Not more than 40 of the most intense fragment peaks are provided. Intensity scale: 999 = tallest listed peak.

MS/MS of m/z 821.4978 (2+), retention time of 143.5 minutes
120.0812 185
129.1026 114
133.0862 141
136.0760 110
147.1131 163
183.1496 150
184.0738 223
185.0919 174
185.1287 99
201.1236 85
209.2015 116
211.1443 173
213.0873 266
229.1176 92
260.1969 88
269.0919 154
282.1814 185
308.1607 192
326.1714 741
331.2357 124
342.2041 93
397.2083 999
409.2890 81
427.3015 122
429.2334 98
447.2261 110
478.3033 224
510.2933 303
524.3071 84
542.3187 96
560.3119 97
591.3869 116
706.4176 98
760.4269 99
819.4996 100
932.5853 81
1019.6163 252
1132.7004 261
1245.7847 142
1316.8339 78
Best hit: DPLAIISLIDIFALK
Confidence: confident, 99%
Mods: none; Molecular formula: C79H132N16O21; Theoretical neutral mass: 1640.9753 Da; Error: +3.5 ppm; Intensity explained: 80%; Bonds covered: 13 of 14; Protein: Nulp1-pending protein (CELE_K07A12.1, P90919); Location: 329-343
Assigned peaks: Imm-F = 120.0812, y1-H2O = 129.1026, y1 = 147.1131, int PL-CO = 183.1496, a2 = 185.0919, int LA = 185.1287, int IS = 201.1236, int PL = 211.1443, b2 = 213.0873, int ID = 229.1176, y2 = 260.1969, int PLA = 282.1814, b3-H2O = 308.1607, b3 = 326.1714, y3 = 331.2357, int LID = 342.2041, b4 = 397.2083, int SLID = 429.2334, int DIFA = 447.2261, y4 = 478.3033, b5 = 510.2933, y5 = 591.3869, y6 = 706.4176, y7 = 819.4996, y8 = 932.5853, y9 = 1019.6163, y10 = 1132.7004, y11 = 1245.7847

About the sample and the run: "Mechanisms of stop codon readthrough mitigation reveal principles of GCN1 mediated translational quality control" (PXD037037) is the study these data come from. Species in the dataset: Caenorhabditis elegans and Homo sapiens. Digest: trypsin. The spectra come from Q Exactive HF, and fragmentation was by HCD.